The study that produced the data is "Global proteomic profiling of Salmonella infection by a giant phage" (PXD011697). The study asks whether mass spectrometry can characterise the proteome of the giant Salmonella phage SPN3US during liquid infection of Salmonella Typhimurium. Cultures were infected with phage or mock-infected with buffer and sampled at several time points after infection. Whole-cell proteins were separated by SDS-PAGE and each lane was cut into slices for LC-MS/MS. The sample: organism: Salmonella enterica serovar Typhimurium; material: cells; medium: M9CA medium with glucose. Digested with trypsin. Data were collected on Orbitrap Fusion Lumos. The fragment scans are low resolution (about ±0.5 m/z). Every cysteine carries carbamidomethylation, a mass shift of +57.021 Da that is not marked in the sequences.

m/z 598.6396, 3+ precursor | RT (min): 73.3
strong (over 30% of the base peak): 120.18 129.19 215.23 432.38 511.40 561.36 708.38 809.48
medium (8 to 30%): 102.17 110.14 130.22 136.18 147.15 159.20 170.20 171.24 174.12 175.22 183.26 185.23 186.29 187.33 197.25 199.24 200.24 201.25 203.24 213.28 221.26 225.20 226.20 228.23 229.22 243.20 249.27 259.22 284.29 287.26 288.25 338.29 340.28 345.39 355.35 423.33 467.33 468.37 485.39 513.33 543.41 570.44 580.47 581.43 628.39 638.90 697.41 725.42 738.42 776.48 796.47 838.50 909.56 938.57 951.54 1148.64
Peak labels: y1 (175.22) | y2 (288.25) | y3 (345.39) | y4 (432.38) | y5 (561.36) | y6 (708.38) | y7 (809.48) | y8 (938.57) | y10 (1148.64) | y11^2+ (638.90) | y13^2+ (776.48) | b2 (243.20) | b2-18 (225.20) | b5-18 (628.39) | b7-18 (838.50) | a1 (102.17) | a2 (215.23) | b12^2+ or b6-18 (725.42) | immonium F (120.18)
Proposed sequence: ELGW[+31.9898]KPLETFESGIR [strong]
Modifications: dioxidation on W4
Monoisotopic mass: 1792.8996 Da
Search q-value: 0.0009
Neutral mass: 1792.897 Da
Residues whose order the peaks leave open: E1-L2, G3-W4, P6-L7